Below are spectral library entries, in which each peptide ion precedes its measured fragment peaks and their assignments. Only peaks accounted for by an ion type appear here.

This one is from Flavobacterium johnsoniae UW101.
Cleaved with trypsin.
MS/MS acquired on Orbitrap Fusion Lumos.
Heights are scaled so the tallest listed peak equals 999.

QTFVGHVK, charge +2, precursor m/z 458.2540
-----
101.070;112 (a1+)
110.070;242 (imm. H)
120.080;760 (imm. F)
129.101;171 (y1-H2O+)
130.085;163 (y1-NH3+)
147.112;273 (y1+)
157.096;34 (int VG)
167.092;91 (int GH-CO)
195.087;338 (int GH)
202.118;102 (a2+)
209.139;38 (int HV-CO)
212.102;192 (b2-H2O+)
213.086;91 (b2-NH3+)
228.170;53 (y2-H2O+)
230.113;93 (b2+)
237.133;94 (int HV)
246.180;319 (y2+)
294.155;562 (int VGH)
326.662;338 (b6-H2O++)
343.702;53 (y6++)
359.170;90 (b3-H2O+)
360.154;59 (b3-NH3+)
365.228;69 (y3-H2O+)
383.238;150 (y3+)
393.223;141 (int VGHV)
440.260;999 (y4+)
441.223;168 (int FVGH)
449.249;372 (precursor-H2O++)
515.259;251 (b5-H2O+)
539.328;557 (y5+)
652.317;278 (b6-H2O+)
686.395;480 (y6+)
751.386;63 (b7-H2O+)
787.442;129 (y7+)
-----
Confidence in the match: very high, 99%

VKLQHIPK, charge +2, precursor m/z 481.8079
-----
110.070;148 (imm. H)
129.101;999 (y1-H2O+)
130.085;36 (y1-NH3+)
147.112;140 (y1+)
211.143;20 (b2-NH3+)
223.154;49 (int HI-CO)
226.154;167 (b4-H2O++)
228.169;107 (b2+)
244.164;762 (y2+)
251.149;138 (int HI)
266.123;43 (int QH)
323.243;23 (b3-H2O+)
341.253;51 (b3+)
357.248;72 (y3+)
368.227;22 (y6++)
379.207;483 (int LQH)
423.762;19 (y7-NH3++)
432.274;239 (y7++)
492.290;318 (int LQHI)
494.305;50 (y4+)
507.301;36 (int KLQH)
578.373;31 (a5+)
589.345;20 (b5-NH3+)
605.337;32 (y5-NH3+)
606.369;120 (b5+)
622.364;69 (y5+)
691.456;100 (a6+)
702.428;45 (b6-NH3+)
719.451;242 (b6+)
735.446;384 (y6+)
863.540;50 (y7+)
-----
Confidence in the match: very high, 99%